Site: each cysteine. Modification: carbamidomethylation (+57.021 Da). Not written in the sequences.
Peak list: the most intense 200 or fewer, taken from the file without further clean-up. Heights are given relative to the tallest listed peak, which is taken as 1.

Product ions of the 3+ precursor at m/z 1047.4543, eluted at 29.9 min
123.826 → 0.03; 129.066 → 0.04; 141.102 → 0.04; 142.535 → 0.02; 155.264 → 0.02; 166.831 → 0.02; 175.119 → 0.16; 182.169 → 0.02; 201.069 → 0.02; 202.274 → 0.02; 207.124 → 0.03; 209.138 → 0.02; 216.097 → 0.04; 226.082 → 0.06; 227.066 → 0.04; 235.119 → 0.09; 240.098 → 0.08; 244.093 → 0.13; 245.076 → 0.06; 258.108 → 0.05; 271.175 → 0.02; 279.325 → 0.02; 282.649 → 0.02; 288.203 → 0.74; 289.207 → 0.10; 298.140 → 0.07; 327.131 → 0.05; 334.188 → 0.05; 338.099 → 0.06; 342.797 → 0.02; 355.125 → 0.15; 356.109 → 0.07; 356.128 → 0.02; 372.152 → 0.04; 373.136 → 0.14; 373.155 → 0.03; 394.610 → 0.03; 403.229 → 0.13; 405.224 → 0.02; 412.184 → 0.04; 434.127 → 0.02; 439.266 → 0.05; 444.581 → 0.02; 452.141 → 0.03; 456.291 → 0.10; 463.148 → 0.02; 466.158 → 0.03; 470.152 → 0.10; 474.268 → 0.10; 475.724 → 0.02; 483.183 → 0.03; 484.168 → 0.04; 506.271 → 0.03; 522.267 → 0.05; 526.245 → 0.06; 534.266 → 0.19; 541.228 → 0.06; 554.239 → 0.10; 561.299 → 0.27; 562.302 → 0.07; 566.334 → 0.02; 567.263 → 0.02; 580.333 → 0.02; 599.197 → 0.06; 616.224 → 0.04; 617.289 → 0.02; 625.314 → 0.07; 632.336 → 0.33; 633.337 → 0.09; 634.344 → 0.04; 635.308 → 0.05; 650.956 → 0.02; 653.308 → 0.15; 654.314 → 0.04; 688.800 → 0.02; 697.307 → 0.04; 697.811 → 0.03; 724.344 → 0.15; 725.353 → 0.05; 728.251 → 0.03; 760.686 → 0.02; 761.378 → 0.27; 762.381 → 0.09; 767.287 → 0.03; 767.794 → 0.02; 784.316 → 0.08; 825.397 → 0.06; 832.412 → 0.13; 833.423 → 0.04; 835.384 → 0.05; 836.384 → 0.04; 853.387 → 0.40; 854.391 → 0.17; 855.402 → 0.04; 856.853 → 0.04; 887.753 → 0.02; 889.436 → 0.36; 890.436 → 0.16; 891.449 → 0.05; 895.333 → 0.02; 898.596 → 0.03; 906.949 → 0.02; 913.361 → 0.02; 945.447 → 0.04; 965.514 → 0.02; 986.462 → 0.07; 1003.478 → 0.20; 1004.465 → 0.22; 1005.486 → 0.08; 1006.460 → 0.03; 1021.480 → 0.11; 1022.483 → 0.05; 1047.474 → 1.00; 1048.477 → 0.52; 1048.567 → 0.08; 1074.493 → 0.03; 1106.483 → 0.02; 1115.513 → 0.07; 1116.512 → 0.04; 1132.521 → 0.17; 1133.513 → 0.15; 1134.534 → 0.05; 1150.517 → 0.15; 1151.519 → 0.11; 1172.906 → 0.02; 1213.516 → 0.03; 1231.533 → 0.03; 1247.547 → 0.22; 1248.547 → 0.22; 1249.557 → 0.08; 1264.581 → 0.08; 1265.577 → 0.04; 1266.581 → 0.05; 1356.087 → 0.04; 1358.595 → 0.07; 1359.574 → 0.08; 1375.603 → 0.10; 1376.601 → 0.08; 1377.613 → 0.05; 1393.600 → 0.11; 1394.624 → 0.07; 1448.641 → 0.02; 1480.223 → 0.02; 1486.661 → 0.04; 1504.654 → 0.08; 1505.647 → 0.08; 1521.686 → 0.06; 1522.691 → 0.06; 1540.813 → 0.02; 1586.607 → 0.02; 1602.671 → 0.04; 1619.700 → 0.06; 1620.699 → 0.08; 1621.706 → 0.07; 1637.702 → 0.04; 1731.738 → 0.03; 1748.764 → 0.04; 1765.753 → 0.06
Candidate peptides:
#1 MSTPHVAEPAENEQDEQDENGAEASADLR (prob. 99%)
Mods: none
Chemical formula: C125H194N38O55S
Monoisotopic mass: 3139.3272 Da
Source protein: Moesin (MSN, P26038)
Fragment annotation:
| m/z | ion |
|---|---|
| 129.066 | int(GA) |
| 175.119 | y_1+ |
| 201.069 | b_2-H2O+ |
| 207.124 | int(PH-CO) |
| 216.097 | int(EN-CO) |
| 226.082 | int(EN-H2O) |
| 227.066 | int(DE-H2O) |
| 235.119 | int(PH) |
| 240.098 | int(EQ-H2O) |
| 244.093 | int(EN) |
| 245.076 | int(DE) |
| 258.108 | int(EQ) |
| 271.175 | y_2-NH3+ |
| 288.203 | y_2+ |
| 289.207 | y_2+ iso1 |
| 298.140 | int(AEP) |
| 334.188 | int(PHV) |
| 355.125 | int(ENE-H2O) |
| 356.128 | int(ENE-H2O) iso1 |
| 372.152 | int(NEQ) |
| 373.136 | int(ENE) |
| 403.229 | y_3+ |
| 405.224 | int(PHVA) |
| 412.184 | int(PAEN) |
| 474.268 | y_4+ |
| 475.724 | b_9++ |
| 526.245 | a_5+ |
| 534.266 | int(PHVAE) |
| 541.228 | int(PAENE) |
| 554.239 | b_5+ |
| 561.299 | y_5+ |
| 562.302 | y_5+ iso1 |
| 625.314 | a_6+ |
| 632.336 | y_6+ |
| 633.337 | y_6+ iso1 |
| 634.344 | y_6+ iso2 |
| 653.308 | b_6+ |
| 654.314 | b_6+ iso1 |
| 688.800 | b_13-NH3++ |
| 697.307 | b_13++ |
| 697.811 | b_13++ iso1 |
| 724.344 | b_7+ |
| 725.353 | b_7+ iso1 |
| 761.378 | y_7+ |
| 762.381 | y_7+ iso1 |
| 825.397 | a_8+ |
| 832.412 | y_8+ |
| 835.384 | b_8-H2O+ |
| 836.384 | b_8-H2O+ iso1 |
| 853.387 | b_8+ |
| 854.391 | b_8+ iso1 |
| 855.402 | b_8+ iso2 |
| 889.436 | y_9+ |
| 890.436 | y_9+ iso1 |
| 986.462 | y_10-NH3+ |
| 1003.478 | y_10+ |
| 1021.480 | b_10+ |
| 1022.483 | b_10+ iso1 |
| 1132.521 | y_11+ |
| 1150.517 | b_11+ |
| 1151.519 | b_11+ iso1 |
| 1247.547 | y_12+ |
| 1248.547 | y_12+ iso1 |
| 1249.557 | y_12+ iso2 |
| 1358.595 | y_13-NH3+ |
| 1375.603 | y_13+ |
| 1376.601 | y_13+ iso1 |
| 1377.613 | y_13+ iso2 |
| 1393.600 | b_13+ |
| 1504.654 | y_14+ |
| 1505.647 | y_14+ iso1 |

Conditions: Species sampled: Homo sapiens. The sample: clinical group: histologically normal; time: adult; material: monocytes; extract: basic reversed-phase peptide fractionation; method: basic reversed-phase fractionation, LTQ Orbitrap Elite; fraction: 10. Method used for fragmentation: HCD.